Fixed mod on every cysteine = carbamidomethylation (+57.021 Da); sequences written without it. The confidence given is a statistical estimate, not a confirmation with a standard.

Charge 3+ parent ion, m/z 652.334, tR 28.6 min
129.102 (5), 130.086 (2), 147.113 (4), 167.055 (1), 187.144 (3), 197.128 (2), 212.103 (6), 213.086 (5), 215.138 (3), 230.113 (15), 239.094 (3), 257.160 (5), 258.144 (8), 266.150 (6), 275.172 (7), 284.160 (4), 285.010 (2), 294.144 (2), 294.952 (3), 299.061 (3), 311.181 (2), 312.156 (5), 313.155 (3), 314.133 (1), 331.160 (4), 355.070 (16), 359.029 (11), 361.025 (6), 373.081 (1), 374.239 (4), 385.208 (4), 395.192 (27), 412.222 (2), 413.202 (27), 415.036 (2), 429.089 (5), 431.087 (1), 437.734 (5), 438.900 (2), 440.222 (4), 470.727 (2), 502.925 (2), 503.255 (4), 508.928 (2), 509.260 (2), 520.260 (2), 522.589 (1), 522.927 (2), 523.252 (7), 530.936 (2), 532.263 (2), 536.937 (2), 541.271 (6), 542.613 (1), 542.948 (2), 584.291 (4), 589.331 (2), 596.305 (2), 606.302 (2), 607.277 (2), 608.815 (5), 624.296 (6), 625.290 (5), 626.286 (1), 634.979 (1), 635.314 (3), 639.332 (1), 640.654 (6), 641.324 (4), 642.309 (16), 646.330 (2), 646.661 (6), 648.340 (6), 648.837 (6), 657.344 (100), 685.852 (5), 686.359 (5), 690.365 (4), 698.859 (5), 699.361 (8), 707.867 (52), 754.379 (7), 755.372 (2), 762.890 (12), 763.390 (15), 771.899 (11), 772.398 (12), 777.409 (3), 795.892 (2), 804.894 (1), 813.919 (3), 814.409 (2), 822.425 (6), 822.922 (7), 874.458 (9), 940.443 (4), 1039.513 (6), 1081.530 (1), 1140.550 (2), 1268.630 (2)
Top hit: [Gln->pyro-Glu]-QSLTQTPGREPSTSQVQK (confidence 99%)
Mods: cyclisation to pyroglutamate on the N-terminus | Calculated mass: 1953.9756 Da | Backbone bonds with an ion: 11 of 17 | Precursor neutral mass: 1953.980 Da
Labelled peaks: 129.102 -> y1-H2O, 130.086 -> y1-NH3, 147.113 -> y1, 187.144 -> int. LT-CO, 197.128 -> int. LT-H2O, 212.103 -> int. TQ-H2O, 215.138 -> int. LT, 230.113 -> int. TQ, 257.160 -> y2-H2O, 258.144 -> y2-NH3, 275.172 -> y2, 284.160 -> a3, 294.144 -> b3-H2O, 311.181 -> int. PGR, 312.156 -> b3, 314.133 -> int. EPS, 331.160 -> int. TQT, 374.239 -> y3, 385.208 -> a4, 395.192 -> b4-H2O, 413.202 -> b4, 437.734 -> y8++, 440.222 -> int. PGRE, 523.252 -> b5-H2O, 532.263 -> b10-H2O++, 589.331 -> y5, 608.815 -> y11++, 624.296 -> b6-H2O, 625.290 -> b6-NH3, 642.309 -> b6, 646.330 -> p-H2O+++, 646.661 -> p-NH3+++, 648.340 -> y12-H2O++, 648.837 -> y12-NH3++, 657.344 -> y12++, 698.859 -> y13-H2O++, 699.361 -> y13-NH3++, 707.867 -> y13++, 762.890 -> y14-H2O++, 763.390 -> y14-NH3++, 771.899 -> y14++, 772.398 -> y14++ iso1, 777.409 -> y7, 813.919 -> y15-NH3++, 822.425 -> y15++, 822.922 -> y15++ iso1, 874.458 -> y8, 1081.530 -> b10

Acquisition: Material from Homo sapiens was analysed. The sample was digested using trypsin. For these spectra the fragmentation method was HCD.